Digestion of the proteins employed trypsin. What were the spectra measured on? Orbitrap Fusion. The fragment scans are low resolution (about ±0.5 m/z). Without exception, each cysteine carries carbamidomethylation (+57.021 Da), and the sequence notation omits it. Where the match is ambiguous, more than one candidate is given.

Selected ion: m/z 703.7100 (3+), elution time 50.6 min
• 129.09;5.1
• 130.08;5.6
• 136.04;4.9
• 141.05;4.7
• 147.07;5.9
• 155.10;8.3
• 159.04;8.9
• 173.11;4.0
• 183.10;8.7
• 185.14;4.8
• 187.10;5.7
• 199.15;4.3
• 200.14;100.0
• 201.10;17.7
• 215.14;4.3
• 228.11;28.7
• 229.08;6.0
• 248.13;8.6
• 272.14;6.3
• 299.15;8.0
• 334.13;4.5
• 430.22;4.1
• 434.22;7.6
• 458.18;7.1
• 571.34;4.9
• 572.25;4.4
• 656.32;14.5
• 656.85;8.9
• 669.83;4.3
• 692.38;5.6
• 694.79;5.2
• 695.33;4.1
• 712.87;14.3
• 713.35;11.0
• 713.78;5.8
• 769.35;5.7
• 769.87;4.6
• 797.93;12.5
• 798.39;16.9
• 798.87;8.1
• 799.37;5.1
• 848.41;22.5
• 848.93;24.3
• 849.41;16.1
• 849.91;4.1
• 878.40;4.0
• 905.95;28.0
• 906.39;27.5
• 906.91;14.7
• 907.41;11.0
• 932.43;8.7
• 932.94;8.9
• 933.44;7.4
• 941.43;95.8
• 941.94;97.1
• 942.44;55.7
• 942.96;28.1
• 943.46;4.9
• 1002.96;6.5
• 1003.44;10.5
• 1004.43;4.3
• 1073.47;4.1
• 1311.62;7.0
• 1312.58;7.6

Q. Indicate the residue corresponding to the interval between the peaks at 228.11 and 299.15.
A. Measured gap 71.04 versus residue mass 71.04: a match to alanine (A).

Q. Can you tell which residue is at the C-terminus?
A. Lysine (K).

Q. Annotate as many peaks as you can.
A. y1 147.07, y2 248.13, y3 434.22, y11 1311.62, y11 2+ 656.32, y12 2+ 712.87, y13 2+ 769.35, y14 2+ 797.93, y15 2+ 848.93, y16 2+ 905.95, y17 2+ 941.94, b2 228.11, b3 299.15, b8 798.39, y1-H2O 129.09, y1-NH3 130.08, y17-H2O 2+ 932.43, a2 200.14, immonium W 159.04

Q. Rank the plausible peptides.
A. NIADTGILPDRGPNQIWTK
Posterior probability: 0.99
Lower-ranked matches: none found

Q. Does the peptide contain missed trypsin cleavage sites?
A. Missed cleavage count: 1; located after R11.

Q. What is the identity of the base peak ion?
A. The peak at m/z 200.14 is the ion a2, which here means the first 2 residues (NI), charge 1+, minus CO.

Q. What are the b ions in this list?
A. b2, b3 and b8.

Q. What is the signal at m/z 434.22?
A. The ion observed at m/z 434.22 is y3. It represents the last 3 residues (WTK), charge 1+.